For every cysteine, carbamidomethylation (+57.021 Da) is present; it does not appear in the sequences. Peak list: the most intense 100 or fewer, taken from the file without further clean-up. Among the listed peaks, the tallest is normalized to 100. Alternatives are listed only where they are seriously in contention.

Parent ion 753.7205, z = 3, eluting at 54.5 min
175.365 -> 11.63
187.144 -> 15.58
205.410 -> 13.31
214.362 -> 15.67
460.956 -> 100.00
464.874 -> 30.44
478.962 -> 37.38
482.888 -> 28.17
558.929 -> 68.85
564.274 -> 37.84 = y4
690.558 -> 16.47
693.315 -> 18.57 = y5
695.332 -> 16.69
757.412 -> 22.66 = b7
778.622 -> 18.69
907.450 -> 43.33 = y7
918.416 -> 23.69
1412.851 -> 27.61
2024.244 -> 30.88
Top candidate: LKDEGLTPQEQLTLEPYER
Assignment confidence: toss-up
Neutral mass: 2258.140 Da

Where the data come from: The sample was prepared from Paramecium tetraurelia. Digestion of the proteins employed trypsin. Acquisition was done on timsTOF Pro 2.